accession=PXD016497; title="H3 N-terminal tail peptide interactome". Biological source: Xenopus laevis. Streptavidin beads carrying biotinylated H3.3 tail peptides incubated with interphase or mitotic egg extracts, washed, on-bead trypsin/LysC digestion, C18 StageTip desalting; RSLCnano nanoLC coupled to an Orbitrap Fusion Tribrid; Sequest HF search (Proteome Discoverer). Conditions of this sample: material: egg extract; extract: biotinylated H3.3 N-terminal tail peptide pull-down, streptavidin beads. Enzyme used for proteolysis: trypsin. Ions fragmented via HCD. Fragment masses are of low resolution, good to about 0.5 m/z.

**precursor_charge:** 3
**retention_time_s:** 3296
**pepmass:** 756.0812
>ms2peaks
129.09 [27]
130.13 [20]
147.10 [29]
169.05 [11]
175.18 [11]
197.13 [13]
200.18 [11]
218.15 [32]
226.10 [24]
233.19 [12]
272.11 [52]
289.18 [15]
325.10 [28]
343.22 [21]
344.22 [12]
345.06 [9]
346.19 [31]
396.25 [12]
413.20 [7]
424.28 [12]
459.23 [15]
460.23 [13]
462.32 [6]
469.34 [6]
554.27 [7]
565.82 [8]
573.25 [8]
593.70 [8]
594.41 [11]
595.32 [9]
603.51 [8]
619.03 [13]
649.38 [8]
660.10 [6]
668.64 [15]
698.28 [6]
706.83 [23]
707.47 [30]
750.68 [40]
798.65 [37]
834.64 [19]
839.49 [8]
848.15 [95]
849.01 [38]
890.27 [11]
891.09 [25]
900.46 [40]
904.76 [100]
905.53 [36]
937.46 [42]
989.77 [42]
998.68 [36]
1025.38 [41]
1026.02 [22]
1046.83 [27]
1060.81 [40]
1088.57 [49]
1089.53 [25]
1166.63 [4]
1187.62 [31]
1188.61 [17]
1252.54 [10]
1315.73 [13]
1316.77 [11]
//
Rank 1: RDPGSAPNLGDRVPYVIIGAAK [secure]
Elemental formula: C100H164N30O30
Cleavages seen: 12 of 21
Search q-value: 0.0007
Order taken from the database: R1-D2, P3-D11
Fragment annotation: 129.09 (a1 or y1-H2O) | 147.10 (y1) | 200.18 (y2-H2O) | 218.15 (y2) | 272.11 (b2) | 289.18 (y3) | 346.19 (y4) | 396.25 (y11³⁺) | 413.20 (b12³⁺) | 459.23 (y5) | 554.27 (y6-H2O) | 565.82 (b16³⁺) | 593.70 (y11²⁺) | 603.51 (b17³⁺) | 619.03 (b12²⁺) | 668.64 (b13²⁺) | 707.47 (b21³⁺) | 798.65 (b15²⁺) | 834.64 (y8) | 848.15 (b16²⁺) | 904.76 (b17²⁺) | 989.77 (b19²⁺) | 1025.38 (b20²⁺) | 1060.81 (b21²⁺)